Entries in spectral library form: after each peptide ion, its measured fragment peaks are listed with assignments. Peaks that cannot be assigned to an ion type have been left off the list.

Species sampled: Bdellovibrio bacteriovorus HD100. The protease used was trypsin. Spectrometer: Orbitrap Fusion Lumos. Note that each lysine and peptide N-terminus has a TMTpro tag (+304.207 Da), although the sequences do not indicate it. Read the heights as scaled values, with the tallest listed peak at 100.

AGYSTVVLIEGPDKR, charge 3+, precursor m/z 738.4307
304.214 | 97 y2++ / 376.252 | 40 b1 / 433.275 | 23 b2 / 438.764 | 100 y5++ / 596.336 | 28 b3 / 607.421 | 77 y2 /
616.374 | 13 y8++ / 665.908 | 13 y9++ / 683.366 | 24 b4 / 766.402 | 26 b5-H2O / 784.415 | 50 b5 / 809.477 | 15 y12++ /
819.504 | 15 y4 / 859.497 | 19 y5-NH3 / 876.521 | 84 y5 / 883.483 | 69 b6 / 919.521 | 28 y14++ / 982.551 | 74 b7 /
987.560 | 12 y6-H2O / 1005.563 | 59 y6 / 1095.633 | 46 b8 / 1118.647 | 65 y7 / 1208.717 | 19 b9 / 1231.733 | 66 y8 /
1330.799 | 60 y9 / 1337.759 | 23 b10 / 1429.863 | 17 y10 / 1530.917 | 15 y11 / 1606.864 | 16 b13 / 1617.947 | 22 y12
P(correct): 99%

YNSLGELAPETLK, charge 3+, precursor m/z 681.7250
187.071 | 15 int. GE / 199.107 | 15 int. PE-CO / 215.139 | 2 int. TL / 227.102 | 23 int. PE / 282.706 | 2 y2++ / 298.139 | 2 int. APE /
300.155 | 7 int. LGE / 305.214 | 7 intact tag / 310.139 | 10 int. PET-H2O / 328.150 | 15 int. PET / 437.271 | 15 y5-H2O++ / 446.276 | 25 y5++ /
451.319 | 78 y1 / 468.277 | 12 b1 / 564.403 | 35 y2 / 582.320 | 15 b2 / 641.358 | 3 a3 / 651.341 | 15 b3-H2O /
665.451 | 53 y3 / 669.351 | 51 b3 / 754.443 | 7 a4 / 764.425 | 6 b4-H2O / 776.482 | 5 y4-H2O / 782.435 | 31 b4 /
794.493 | 19 y4 / 839.457 | 32 b5 / 873.532 | 5 y5-H2O / 891.545 | 78 y5 / 940.504 | 11 a6 / 962.582 | 7 y6 /
968.499 | 100 b6 / 1053.591 | 4 a7 / 1081.583 | 24 b7 / 1124.622 | 3 a8 / 1134.606 | 1 b8-H2O / 1152.619 | 21 b8
P(correct): 99%